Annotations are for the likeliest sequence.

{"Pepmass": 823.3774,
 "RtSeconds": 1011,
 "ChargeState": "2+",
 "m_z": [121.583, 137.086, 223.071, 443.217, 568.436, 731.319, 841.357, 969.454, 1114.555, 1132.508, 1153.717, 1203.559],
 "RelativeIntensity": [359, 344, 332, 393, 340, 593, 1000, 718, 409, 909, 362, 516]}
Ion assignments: [(443.217, "b4"), (731.319, "y12++"), (841.357, "y7"), (969.454, "y8"), (1132.508, "y9"), (1203.559, "y10")]
Candidate sequences: {"ALEEAYKGMYGEER": "90%"}
Modifications: none; Formula: C71H108N18O25S; Theoretical neutral mass: 1644.7454 Da; Error: -3.1 ppm; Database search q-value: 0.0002; Protein's organism: Eubacterium maltosivorans; Neutral mass: 1644.740 Da; Residues whose order the peaks leave open: A1-L2, G8-R14

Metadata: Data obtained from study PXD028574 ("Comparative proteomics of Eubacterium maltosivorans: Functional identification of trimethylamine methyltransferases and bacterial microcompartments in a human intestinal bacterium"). Sample organism: Eubacterium maltosivorans. Sample conditions: material: cells; medium: basal medium with 2.5 g/L peptone and 2.5 g/L yeast extract; time: late exponential phase. Proteins were subjected to digestion with trypsin. Precursors were fragmented using HCD; instrument: Orbitrap Exploris 480.